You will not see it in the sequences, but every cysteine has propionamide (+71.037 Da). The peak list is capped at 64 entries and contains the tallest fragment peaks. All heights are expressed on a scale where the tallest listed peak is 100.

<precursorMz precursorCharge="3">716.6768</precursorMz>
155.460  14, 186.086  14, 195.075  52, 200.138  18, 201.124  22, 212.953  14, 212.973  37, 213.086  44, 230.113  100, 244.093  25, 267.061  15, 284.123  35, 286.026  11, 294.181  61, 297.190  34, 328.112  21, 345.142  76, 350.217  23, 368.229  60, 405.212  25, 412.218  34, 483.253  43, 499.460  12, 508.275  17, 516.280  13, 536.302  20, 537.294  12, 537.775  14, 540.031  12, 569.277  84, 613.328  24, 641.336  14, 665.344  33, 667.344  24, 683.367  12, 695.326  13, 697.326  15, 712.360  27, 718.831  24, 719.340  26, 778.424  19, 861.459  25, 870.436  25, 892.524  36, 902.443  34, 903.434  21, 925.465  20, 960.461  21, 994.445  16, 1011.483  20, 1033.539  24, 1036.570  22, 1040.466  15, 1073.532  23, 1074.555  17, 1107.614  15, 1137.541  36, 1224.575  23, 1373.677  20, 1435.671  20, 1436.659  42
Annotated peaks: 200.14 = internal AK, 213.09 = b2-NH3+, 230.11 = b2+, 244.09 = internal QD, 284.12 = internal DPA, 294.18 = y2+, 297.19 = internal PAK, 328.11 = b3-NH3+, 345.14 = b3+, 368.23 = internal PAKA, 405.21 = b8++, 412.22 = internal DPAK, 536.30 = y4+, 569.28 = y9++, 665.34 = y5+, 695.33 = b7-NH3+, 712.36 = b7+, 718.83 = y12++, 778.42 = y6+, 902.44 = y16++, 925.47 = y7+, 994.45 = b10-NH3+, 1011.48 = b10+, 1137.54 = y9+, 1224.58 = y10+, 1436.66 = y12+
Suggested sequence: TQDPAKAPN[Deamidated]SPDM[Oxidation]LEIEFK
Confidence in the match: 80%

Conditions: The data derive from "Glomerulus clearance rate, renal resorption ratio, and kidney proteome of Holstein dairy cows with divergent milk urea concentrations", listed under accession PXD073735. Sample from Bos taurus. Conditions of this sample: strain: German Holstein; material: kidney cortex and medulla; medium: total mixed ration, 15% crude protein. Digestion enzyme: trypsin. Instrument of acquisition: Q Exactive HF.